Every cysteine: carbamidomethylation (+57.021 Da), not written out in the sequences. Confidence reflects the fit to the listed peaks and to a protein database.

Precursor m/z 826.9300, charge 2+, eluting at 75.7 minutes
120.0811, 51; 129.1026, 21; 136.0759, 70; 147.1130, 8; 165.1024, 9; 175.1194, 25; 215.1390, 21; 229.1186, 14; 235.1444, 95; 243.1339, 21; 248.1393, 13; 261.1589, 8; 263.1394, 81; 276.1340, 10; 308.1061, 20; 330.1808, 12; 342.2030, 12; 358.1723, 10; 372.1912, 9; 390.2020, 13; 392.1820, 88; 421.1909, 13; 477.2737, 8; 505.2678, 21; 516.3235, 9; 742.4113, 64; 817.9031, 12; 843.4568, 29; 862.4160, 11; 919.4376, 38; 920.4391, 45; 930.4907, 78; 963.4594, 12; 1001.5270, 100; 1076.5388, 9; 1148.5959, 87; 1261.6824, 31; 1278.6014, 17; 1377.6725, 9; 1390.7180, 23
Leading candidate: YVELFASTPEEIVR, 0.99
Monoisotopic mass: 1651.8457 Da
Precursor error: -0.2 ppm
Bond coverage: 8 of 13
Protein's organism: Ectocarpus siliculosus
Stretches of unproven order: Y1-V2, P9-V13
Annotation: 120.08 Imm-F, 136.08 Imm-Y, 175.12 y1, 215.14 internal-EL-CO, 229.12 internal-VE, 235.14 a2, 243.13 internal-EL, 261.16 internal-LF, 263.14 b2, 342.20 internal-VEL, 372.19 internal-ELF-H2O, 390.20 internal-ELF, 392.18 b3, 477.27 a4, 505.27 b4, 742.41 y6, 843.46 y7, 930.49 y8, 1001.53 y9, 1148.60 y10, 1261.68 y11, 1390.72 y12

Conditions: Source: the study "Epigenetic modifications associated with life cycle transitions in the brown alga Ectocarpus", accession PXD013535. Taxonomy: Ectocarpus siliculosus. Sample conditions: strain: Ec32; material: histones from isolated nuclei; extract: acid-extracted histones, SDS-PAGE gel band, protease digest. The sample was digested using trypsin. Recorded with HCD fragmentation (instrument: Q Exactive HF-X).